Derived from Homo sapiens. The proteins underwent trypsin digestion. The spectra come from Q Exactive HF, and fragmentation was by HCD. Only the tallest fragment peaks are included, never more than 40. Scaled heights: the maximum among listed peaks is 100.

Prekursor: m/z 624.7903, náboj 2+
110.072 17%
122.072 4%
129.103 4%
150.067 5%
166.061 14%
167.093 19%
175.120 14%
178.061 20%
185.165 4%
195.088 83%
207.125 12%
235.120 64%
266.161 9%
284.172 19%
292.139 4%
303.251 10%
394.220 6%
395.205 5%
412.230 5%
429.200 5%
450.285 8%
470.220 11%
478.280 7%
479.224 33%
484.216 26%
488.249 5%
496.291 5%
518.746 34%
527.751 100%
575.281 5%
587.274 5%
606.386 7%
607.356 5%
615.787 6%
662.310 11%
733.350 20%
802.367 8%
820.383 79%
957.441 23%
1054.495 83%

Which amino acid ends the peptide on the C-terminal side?
Arginine, written R.

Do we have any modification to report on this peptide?
No, nothing to report.

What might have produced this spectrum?
GHPHSASSPSER
Confidence: 99%
Other possibilities: none close

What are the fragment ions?
527.751 y10(2+)
1054.495 y10
195.088 b2
820.383 y8
235.120 internal-HP
518.746 y10-H2O(2+)
479.224 y9(2+)
957.441 y9
733.350 y7
167.093 a2
110.072 immonium H
175.120 y1
207.125 internal-HP-CO
662.310 y6
470.220 y9-H2O(2+)
802.367 y8-H2O
615.787 parent-H2O(2+)
429.200 b4
587.274 b6
575.281 y5
488.249 y4
292.139 b3

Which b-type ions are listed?
b2, b3, b4 and b6.